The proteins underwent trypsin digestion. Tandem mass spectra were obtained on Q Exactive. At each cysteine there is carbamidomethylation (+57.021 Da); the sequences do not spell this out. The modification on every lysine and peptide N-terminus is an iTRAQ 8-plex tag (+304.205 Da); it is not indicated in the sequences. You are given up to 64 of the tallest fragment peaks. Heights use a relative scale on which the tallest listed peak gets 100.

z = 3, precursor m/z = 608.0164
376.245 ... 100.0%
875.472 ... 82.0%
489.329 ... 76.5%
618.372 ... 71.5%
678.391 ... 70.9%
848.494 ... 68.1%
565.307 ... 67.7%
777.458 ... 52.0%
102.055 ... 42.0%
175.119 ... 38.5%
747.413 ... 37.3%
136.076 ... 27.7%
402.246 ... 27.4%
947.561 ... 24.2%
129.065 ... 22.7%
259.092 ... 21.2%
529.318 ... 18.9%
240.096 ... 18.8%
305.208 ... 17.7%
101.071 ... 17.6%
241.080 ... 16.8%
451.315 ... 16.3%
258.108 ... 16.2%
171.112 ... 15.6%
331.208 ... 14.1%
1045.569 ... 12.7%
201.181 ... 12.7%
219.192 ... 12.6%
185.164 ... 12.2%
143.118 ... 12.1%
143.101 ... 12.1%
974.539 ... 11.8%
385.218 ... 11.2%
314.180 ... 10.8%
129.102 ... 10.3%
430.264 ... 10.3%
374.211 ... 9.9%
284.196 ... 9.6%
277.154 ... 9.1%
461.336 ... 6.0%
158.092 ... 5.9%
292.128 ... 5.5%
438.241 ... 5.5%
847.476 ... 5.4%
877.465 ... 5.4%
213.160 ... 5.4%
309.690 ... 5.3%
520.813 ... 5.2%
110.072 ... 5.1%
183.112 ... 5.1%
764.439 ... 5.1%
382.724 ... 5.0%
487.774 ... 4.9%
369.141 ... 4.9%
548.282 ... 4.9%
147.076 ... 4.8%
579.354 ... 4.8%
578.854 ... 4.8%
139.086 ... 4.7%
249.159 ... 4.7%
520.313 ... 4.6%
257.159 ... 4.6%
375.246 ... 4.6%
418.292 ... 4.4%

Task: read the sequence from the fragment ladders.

For precursor m/z 608.0164 and charge 3+: neutral mass 1821.027 Da.

y-ion series, C-terminus onward, starting at 19.018 (water plus a proton):
y1 175.119: +156.101 = R
y? 331.208: +156.089 = possibly R, or G + V
y? 402.246: +71.038 = A
y? 565.307: +163.061 = Y
y? 678.391: +113.084 = L/I
y? 777.458: +99.067 = V
y? 848.494: +71.036 = A
y? 947.561: +99.067 = V
Last y ion to MH+: 874.47 = an unassigned stretch

b series, read from the N-terminus, starting from a proton (1.007):
b1 376.245: +375.238 = A with the terminal +304.21
b2 489.329: +113.084 = L/I
b3 618.372: +129.043 = E
b4 747.413: +129.041 = E
b5 875.472: +128.059 = Q
b6 974.539: +99.067 = V
b7 1045.569: +71.030 = A

That gives ALEEQVAVLYA{156.089}R; these steps do not settle the rest. Leu and Ile weigh the same, so both are written L.

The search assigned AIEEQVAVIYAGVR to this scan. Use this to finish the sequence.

Gap 156.089 -> GV (156.090)
The peptide's calculated mass is 1821.030 Da.

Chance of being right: 99%
Peaks accounted for: {"376.245": "b1", "875.472": "b5", "489.329": "b2", "618.372": "b3", "678.391": "y6", "848.494": "y8", "565.307": "y5", "777.458": "y7", "102.055": "imm E", "175.119": "y1", "747.413": "b4", "136.076": "imm Y", "402.246": "y4", "947.561": "y9", "129.065": "int AG", "259.092": "int EE", "240.096": "int EQ-H2O", "305.208": "tag ion", "101.071": "imm Q", "241.080": "int EE-H2O", "258.108": "int EQ", "171.112": "int VA", "331.208": "y3", "1045.569": "b7", "185.164": "int VI-CO", "143.118": "int VA-CO", "974.539": "b6", "385.218": "y4-NH3", "314.180": "y3-NH3", "284.196": "int AVI", "277.154": "int IY", "461.336": "a2", "158.092": "y1-NH3", "292.128": "int YAG", "847.476": "a5", "213.160": "int VI", "548.282": "y5-NH3", "249.159": "int IY-CO", "257.159": "y2-NH3"}